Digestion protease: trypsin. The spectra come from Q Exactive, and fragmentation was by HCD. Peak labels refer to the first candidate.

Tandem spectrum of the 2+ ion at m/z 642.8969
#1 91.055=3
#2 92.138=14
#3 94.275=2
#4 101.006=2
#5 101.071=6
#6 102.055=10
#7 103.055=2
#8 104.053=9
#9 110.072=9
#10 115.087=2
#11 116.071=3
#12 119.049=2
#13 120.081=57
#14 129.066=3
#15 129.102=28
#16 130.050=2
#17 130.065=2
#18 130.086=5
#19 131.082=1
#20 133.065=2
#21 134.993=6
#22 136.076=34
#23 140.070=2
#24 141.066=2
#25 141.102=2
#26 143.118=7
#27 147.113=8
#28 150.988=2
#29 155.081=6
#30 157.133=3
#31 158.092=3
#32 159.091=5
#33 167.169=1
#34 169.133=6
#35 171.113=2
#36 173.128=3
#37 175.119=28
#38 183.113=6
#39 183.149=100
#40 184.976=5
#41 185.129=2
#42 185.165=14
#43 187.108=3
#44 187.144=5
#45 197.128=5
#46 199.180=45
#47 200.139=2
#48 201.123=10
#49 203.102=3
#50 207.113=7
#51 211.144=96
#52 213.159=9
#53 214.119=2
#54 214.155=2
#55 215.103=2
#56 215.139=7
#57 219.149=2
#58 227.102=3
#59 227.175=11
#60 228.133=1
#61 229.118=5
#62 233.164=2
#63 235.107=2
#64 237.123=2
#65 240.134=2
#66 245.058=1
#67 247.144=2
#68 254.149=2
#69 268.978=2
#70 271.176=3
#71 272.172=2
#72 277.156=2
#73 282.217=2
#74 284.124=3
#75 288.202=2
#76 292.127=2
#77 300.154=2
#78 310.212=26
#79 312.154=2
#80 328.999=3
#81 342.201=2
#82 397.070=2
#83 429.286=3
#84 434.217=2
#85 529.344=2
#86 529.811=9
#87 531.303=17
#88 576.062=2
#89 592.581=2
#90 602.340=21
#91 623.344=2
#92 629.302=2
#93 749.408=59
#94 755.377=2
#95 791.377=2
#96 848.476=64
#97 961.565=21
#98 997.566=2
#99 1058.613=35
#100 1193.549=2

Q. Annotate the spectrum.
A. y_1 = 175.119, y_2 = 288.202, y_4 = 531.303, y_5 = 602.340, y_6 = 749.408, y_7 = 848.476, y_8 = 961.565, y_9 = 1058.613, y_9^2 = 529.811, b_2 = 227.175, y_1-NH3 = 158.092, y_2-NH3 = 271.176, a_2 = 199.180, AG-CO internal = 101.071, AG internal = 129.066, IP-CO internal = 183.149, LV-CO internal = 185.165, IP internal = 211.144, LV internal = 213.159, VF-CO internal = 219.149, VF internal = 247.144, PLV internal = 310.212, imm(F) = 120.081, imm(W) = 159.091

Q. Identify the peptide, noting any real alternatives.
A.
#1 LIPLVFAGWLR (almost certain, 99%)

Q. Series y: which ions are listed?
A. y1, y2, y4, y5, y6, y7, y8 and y9.

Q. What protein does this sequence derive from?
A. Mannitol dehydrogenase domain protein (por_3, C7G8X4), residues 440 to 450; the same sequence is also encoded elsewhere (other genes: 2).

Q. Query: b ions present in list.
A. b2.